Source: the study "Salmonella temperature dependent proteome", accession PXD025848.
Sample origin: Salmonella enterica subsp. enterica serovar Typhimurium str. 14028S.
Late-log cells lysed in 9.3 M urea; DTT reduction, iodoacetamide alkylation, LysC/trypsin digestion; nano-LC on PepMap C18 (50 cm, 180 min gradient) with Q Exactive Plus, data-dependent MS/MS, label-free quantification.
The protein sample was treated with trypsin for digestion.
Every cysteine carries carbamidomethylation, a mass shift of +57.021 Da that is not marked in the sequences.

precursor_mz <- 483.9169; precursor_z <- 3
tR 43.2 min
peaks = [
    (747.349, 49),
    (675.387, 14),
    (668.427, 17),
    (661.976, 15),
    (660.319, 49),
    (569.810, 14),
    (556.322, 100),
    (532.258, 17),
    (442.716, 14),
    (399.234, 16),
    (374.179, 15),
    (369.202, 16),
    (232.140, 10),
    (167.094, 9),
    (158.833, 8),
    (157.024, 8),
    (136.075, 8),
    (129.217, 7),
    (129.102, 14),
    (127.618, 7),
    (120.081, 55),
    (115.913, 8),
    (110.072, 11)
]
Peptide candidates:
  RSGAIAFSGAYHGR: 0.90
Modified residues: none
Theoretical neutral mass: 1448.7273 Da
Precursor error: +1.1 ppm
Measured neutral mass: 1448.729 Da
Labelled peaks: imm(H) 110.072, imm(F) 120.081, imm(Y) 136.075, y2 232.140, y3 369.202, y7(2+) 374.179, y4 532.258, b6 556.322, y6 660.319, y7 747.349